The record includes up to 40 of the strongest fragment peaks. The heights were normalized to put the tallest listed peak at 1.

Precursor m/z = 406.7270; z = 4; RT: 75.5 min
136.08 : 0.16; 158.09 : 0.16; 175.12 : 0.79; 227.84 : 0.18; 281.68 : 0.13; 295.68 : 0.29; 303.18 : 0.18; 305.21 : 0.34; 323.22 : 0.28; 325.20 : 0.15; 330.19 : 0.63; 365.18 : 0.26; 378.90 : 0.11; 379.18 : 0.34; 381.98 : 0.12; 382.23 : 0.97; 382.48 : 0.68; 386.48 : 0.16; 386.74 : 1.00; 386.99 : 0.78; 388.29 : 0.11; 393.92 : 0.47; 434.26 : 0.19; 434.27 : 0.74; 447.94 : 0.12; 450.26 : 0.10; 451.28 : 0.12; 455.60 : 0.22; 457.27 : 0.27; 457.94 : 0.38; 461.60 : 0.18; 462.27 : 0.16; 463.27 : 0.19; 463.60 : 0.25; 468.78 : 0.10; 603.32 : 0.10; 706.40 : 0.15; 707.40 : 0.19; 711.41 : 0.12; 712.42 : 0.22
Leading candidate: (+304.21)-ERS(+79.97)PYK(+304.21)R
Confidence: 0.95
Modifications: a TMTpro tag on the N-terminus, phosphorylation on S3 and a TMTpro tag on K6; Molecular formula: C56[13C]14H117N16[15N]4O21P; Intensity explained: 45%; Bonds covered: 4 of 6; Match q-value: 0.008; From protein: Periphilin-1 (PPHLN1, Q8NEY8); Neutral mass: 1622.879 Da; Residues the ladder does not order: P4-K6
Explained peaks:
ion	m/z
Y immonium	136.08
y1-NH3	158.09
y1	175.12
b2^2	295.68
whole tag	305.21
b3-H3PO4^2	330.19
b3^2	379.18
prec-H3PO4^4	382.23
prec-H3PO4^4 isotope	382.48
b1	434.26
y4^2	434.27
y5-H3PO4^2	468.78

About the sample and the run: Taxonomy: Homo sapiens. Recorded for this sample: method: TMTpro 18-plex, Orbitrap HCD MS2. Proteolytic enzyme: trypsin. Peptide fragmentation: HCD.